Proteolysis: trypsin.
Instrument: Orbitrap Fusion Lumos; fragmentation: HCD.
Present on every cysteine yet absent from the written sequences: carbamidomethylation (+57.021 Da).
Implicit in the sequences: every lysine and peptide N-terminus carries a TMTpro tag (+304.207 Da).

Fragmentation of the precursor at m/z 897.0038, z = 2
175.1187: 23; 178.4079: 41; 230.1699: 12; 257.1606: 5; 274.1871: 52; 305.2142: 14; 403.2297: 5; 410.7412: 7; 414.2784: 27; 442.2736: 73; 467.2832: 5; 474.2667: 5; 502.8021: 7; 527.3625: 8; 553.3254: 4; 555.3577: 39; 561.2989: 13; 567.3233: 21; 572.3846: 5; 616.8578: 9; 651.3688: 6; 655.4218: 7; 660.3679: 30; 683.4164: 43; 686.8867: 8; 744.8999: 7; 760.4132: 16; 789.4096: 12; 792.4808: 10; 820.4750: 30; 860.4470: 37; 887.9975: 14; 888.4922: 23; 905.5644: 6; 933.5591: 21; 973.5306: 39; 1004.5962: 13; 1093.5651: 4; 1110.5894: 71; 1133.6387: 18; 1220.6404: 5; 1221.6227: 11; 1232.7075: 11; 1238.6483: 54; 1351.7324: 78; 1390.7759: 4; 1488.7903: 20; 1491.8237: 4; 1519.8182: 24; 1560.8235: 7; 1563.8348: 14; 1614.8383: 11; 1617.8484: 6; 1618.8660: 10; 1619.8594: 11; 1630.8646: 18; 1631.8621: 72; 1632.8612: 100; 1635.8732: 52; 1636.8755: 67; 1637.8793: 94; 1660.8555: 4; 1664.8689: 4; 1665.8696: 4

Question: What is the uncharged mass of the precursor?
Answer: By the relation M = (m/z − 1.00728) × 2, M is 1791.993 Da.

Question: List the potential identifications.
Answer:
1. HLQHLAEVSAEVR	99%

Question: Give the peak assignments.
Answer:
y1+ 175.12
y2-NH3+ 257.16
y2+ 274.19
cleaved tag 305.21
y3+ 403.23
a1+ 414.28
b1+ 442.27
y4+ 474.27
b6++ 502.80
a2+ 527.36
b2+ 555.36
y5+ 561.30
b7++ 567.32
b8++ 616.86
b9-H2O++ 651.37
a3+ 655.42
y6+ 660.37
b3+ 683.42
b10-H2O++ 686.89
b11++ 760.41
y7+ 789.41
a4+ 792.48
b4+ 820.48
y8+ 860.45
parent-H2O++ 888.00
parent-NH3++ 888.49
a5+ 905.56
b5+ 933.56
y9+ 973.53
b6+ 1004.60
y10-NH3+ 1093.57
y10+ 1110.59
b7+ 1133.64
y11-H2O+ 1220.64
y11-NH3+ 1221.62
b8+ 1232.71
y11+ 1238.65
y12+ 1351.73
b10+ 1390.78
a11+ 1491.82
b11+ 1519.82

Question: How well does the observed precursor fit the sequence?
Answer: Compared with the calculated m/z (897.0031), the error amounts to +0.8 ppm.

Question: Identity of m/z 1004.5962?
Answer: Assignment for m/z 1004.5962: b6+, i.e. the first 6 residues (HLQHLA), charge 1+.

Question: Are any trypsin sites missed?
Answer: No, none.

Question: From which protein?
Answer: Outer kinetochore KNL1 complex subunit ZWINT (ZWINT, O95229), residues 163 to 175.